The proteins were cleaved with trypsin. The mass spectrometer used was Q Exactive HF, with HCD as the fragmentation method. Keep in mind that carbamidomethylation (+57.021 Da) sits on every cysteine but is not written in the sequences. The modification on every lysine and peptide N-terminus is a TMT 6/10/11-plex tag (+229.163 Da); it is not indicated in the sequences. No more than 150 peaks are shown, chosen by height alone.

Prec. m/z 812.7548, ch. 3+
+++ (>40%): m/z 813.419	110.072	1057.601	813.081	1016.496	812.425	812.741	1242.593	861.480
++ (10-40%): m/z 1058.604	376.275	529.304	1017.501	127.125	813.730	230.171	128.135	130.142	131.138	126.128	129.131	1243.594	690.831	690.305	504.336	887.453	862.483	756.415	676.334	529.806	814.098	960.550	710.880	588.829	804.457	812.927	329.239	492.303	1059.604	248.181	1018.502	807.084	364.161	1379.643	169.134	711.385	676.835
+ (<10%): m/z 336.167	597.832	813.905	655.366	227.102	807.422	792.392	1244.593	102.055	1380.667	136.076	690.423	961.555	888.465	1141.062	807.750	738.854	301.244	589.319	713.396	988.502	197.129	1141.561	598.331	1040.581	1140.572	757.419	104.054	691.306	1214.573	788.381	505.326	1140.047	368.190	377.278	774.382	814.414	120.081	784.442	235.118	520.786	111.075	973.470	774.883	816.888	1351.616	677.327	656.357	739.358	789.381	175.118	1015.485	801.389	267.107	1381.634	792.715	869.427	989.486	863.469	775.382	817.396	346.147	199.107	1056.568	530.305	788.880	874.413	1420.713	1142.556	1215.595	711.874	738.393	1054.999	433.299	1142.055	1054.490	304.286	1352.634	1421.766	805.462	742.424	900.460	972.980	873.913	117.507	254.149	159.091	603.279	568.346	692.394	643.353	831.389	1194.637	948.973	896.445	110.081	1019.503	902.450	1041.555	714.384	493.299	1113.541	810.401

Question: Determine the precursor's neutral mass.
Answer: By the relation M = (m/z − 1.00728) × 3, M is 2435.243 Da.

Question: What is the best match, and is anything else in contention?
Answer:
1. VYYTMEPEHPVGNWQK (confidence 99%)

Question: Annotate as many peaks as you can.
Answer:
102.055  imm. E
104.054  imm. M
110.072  imm. H
111.075  imm. H+i
126.128  tag reporter
127.125  tag reporter
128.135  tag reporter
129.131  tag reporter
130.142  tag reporter
131.138  tag reporter
136.076  imm. Y
159.091  imm. W
169.134  int PV-CO
197.129  int PV
199.107  int EP-CO
227.102  int EP
230.171  whole tag
235.118  int HP
254.149  int PVG
267.107  int EH
301.244  a1
329.239  b1
364.161  int PEH
368.190  int PVGN
376.275  y1
377.278  y1+i
492.303  b2
504.336  y2
520.786  y7-NH3²⁺
529.304  y7²⁺
529.806  y7²⁺+i
530.305  y7²⁺+2i
589.319  y8-NH3²⁺
597.832  y8²⁺
598.331  y8²⁺+i
655.366  b3
690.423  y3
710.880  y10²⁺
711.385  y10²⁺+i
738.393  b4-H2O
738.854  b10²⁺
739.358  b10²⁺+i
756.415  b4
757.419  b4+i
788.381  b11²⁺
788.880  b11²⁺+i
789.381  b11²⁺+2i
804.457  y4
805.462  y4+i
807.084  prec-NH3³⁺
807.422  prec-NH3³⁺+i
807.750  prec-NH3³⁺+2i
861.480  y5
862.483  y5+i
873.913  b13²⁺
874.413  b13²⁺+i
887.453  b5
888.465  b5+i
960.550  y6
961.555  y6+i
972.980  y14²⁺
988.502  a6
1016.496  b6
1017.501  b6+i
1018.502  b6+2i
1019.503  b6+3i
1040.581  y7-NH3
1057.601  y7
1058.604  y7+i
1059.604  y7+2i
1113.541  b7
1242.593  b8
1243.594  b8+i
1244.593  b8+2i
1379.643  b9

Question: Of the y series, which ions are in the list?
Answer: y1, y2, y3, y4, y5, y6, y7, y8, y10 and y14.

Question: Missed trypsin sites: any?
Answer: Count: 0.